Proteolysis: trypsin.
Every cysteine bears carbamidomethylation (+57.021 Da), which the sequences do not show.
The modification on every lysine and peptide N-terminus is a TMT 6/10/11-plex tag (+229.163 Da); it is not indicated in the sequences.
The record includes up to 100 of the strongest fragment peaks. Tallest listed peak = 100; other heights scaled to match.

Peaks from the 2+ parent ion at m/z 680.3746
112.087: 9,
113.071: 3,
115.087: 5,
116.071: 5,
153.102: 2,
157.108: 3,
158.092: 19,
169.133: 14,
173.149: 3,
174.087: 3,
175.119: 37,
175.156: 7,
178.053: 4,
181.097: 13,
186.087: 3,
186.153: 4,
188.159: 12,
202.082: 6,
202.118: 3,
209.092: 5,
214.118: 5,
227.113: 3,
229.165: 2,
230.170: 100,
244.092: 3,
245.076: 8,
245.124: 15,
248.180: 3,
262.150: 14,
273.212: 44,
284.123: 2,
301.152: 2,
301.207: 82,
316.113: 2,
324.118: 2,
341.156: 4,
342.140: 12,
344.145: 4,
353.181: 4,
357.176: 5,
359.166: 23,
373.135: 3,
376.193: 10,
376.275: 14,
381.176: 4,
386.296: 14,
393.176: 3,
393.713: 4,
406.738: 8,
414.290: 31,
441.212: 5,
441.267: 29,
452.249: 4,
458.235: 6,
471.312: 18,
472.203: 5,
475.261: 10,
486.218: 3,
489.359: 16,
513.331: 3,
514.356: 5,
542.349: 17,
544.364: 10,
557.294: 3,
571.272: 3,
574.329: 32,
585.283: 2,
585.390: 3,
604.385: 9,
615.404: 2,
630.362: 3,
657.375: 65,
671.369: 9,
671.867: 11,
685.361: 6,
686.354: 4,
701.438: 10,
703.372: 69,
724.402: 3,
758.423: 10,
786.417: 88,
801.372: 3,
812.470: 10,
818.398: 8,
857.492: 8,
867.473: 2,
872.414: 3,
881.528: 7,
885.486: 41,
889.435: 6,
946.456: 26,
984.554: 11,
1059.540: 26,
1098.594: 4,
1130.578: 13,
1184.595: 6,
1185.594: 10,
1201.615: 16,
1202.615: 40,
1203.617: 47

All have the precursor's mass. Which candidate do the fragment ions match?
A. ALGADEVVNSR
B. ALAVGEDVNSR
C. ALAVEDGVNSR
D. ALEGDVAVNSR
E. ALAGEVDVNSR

Chosen: A (ALGADEVVNSR).

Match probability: 0.99
Assigned peaks: {"cleaved tag": 230.170, "b6": 786.417, "b1": 301.207, "y6": 703.372, "b5": 657.375, "a1": 273.212, "b7": 885.486, "y1": 175.119, "y5": 574.329, "b2": 414.290, "y9": 946.456, "y10": 1059.540, "y3-NH3": 359.166, "y1-NH3": 158.092, "b3": 471.312, "b4": 542.349, "y2-NH3": 245.124, "y2": 262.150, "a2": 386.296, "b8": 984.554, "prec-NH3++": 671.867, "a6": 758.423, "y3": 376.193, "y4": 475.261, "prec-H2O++": 671.369, "immonium R-NH3": 112.087, "y7": 818.398, "int DE": 245.076, "a7": 857.492, "y6-H2O": 685.361, "y8": 889.435, "int NS": 202.082, "y4-NH3": 458.235, "int VN": 214.118, "int LGAD": 357.176, "a4": 514.356, "b9": 1098.594, "int DEV": 344.145, "int GAD": 244.092, "y8-NH3": 872.414, "int GADE": 373.135, "y1-H2O": 157.108, "y7-NH3": 801.372, "int NS-CO": 174.087, "int VNS": 301.152, "int ADE": 316.113, "b7-H2O": 867.473}